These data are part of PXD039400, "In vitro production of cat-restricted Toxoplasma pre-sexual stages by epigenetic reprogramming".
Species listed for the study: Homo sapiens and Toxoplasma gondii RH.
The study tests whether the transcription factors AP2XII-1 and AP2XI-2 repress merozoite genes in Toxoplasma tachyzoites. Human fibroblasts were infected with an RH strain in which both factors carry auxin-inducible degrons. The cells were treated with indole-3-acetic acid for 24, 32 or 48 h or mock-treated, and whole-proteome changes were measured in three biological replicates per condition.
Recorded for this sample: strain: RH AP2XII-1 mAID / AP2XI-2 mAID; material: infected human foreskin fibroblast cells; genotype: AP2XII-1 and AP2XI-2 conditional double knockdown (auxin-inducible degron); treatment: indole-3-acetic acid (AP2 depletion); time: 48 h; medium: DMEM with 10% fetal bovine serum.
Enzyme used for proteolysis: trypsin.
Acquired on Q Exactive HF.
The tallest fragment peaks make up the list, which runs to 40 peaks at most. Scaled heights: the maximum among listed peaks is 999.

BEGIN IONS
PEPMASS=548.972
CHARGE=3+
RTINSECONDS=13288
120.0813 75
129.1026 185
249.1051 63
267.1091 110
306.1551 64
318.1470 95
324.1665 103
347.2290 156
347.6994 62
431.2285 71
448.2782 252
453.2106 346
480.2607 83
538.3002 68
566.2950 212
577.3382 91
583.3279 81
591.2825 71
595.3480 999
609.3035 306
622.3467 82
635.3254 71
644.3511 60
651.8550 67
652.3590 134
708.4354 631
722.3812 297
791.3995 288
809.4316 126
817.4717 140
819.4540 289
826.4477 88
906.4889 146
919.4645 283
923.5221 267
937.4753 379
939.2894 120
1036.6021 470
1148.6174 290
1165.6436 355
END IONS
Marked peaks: 120.0813 F immonium; 129.1026 a2; 267.1091 int HE; 306.1551 int SVH-H2O; 324.1665 int SVH; 347.2290 y3; 448.2782 y4; 453.2106 int SVHE; 480.2607 b5; 577.3382 y5-H2O; 583.3279 y10 2+; 591.2825 b6-H2O; 595.3480 y5; 609.3035 b6; 651.8550 y11 2+; 708.4354 y6; 722.3812 b7; 791.3995 b8-H2O; 819.4540 y7-NH3; 906.4889 y8-NH3; 919.4645 b9-H2O; 923.5221 y8; 937.4753 b9; 1036.6021 y9; 1148.6174 y10-NH3; 1165.6436 y10
Match: GVSVHEISQIFTSIK
Assignment confidence: 0.99
PTMs: none
Elemental formula: C74H121N19O23
Calculated monoisotopic mass: 1643.8883 Da
Matched intensity: 83%
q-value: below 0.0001
Measured neutral mass: 1643.894 Da
Order not fixed by the main ion series: G1-V4, S8-Q9, S13-K15